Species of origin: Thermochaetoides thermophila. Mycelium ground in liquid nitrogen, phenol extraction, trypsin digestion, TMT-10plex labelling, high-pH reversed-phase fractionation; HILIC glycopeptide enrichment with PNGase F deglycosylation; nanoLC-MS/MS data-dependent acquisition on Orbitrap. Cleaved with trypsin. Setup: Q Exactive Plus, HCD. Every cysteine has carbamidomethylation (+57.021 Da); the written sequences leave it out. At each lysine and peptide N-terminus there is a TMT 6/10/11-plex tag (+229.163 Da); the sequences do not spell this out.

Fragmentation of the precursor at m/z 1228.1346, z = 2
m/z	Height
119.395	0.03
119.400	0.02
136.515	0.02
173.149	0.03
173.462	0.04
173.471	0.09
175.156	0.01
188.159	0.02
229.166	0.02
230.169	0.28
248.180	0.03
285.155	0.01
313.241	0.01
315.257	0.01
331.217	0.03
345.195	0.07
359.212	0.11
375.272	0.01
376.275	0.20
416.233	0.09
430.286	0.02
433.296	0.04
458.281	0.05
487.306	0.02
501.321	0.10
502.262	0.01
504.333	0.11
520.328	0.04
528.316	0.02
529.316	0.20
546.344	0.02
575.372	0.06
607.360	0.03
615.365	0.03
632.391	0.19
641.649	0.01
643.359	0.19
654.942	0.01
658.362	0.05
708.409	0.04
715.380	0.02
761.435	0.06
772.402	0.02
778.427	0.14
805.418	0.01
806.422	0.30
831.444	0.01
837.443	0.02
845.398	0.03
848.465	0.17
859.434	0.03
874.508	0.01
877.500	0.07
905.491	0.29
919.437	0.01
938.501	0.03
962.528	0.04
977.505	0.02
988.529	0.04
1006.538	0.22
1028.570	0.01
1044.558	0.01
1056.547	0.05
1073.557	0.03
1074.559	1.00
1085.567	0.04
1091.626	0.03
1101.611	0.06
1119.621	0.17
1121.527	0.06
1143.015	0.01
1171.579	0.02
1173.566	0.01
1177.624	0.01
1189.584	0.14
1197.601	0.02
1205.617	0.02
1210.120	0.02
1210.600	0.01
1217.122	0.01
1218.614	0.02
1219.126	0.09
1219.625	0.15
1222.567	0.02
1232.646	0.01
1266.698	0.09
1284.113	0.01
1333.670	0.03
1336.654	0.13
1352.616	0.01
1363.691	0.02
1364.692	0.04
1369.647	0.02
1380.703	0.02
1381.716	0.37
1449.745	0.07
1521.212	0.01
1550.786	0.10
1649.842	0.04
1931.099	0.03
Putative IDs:
#1 EGINYVTLFDPESEGAQK, probability 99%
Modified residues: only the fixed ones; Calculated monoisotopic mass: 2454.2684 Da; Precursor error: -5.6 ppm; Intensity explained: 79%; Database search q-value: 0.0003; Protein match: Probable endonuclease LCL3 (CTHT_0013430, G0S1F7); Stretches of unproven order: none
Identified fragments:
230.169,intact tag
285.155,internal GIN
331.217,a1
359.212,b1
376.275,y1
416.233,b2
487.306,y2-NH3
501.321,a3
504.333,y2
529.316,b3
575.372,y3
615.365,y4-NH3
632.391,y4
643.359,b4
761.435,y5
778.427,a5
806.422,b5
831.444,y6-NH3
848.465,y6
877.500,a6
905.491,b6
977.505,y7
988.529,b7-H2O
1006.538,b7
1056.547,y8-H2O
1074.559,y8
1091.626,a8
1101.611,b8-H2O
1119.621,b8
1171.579,y9-H2O
1189.584,y9
1219.126,parent-H2O++
1219.625,parent-NH3++
1266.698,b9
1336.654,y10
1364.692,b10-NH3
1381.716,b10
1449.745,y11
1550.786,y12
1649.842,y13
Apparently also in the isolation window: DIAEGGSFDTFFTETSSGK [z=2] - y2 433.296, b2 458.281, y3 520.328, y4 607.360, b4 658.362, y5 708.409, b5 715.380, b6 772.402, y6 837.443, b7 859.434, y7 938.501, y8 1085.567, b9 1121.527, b10 1222.567, b11 1369.647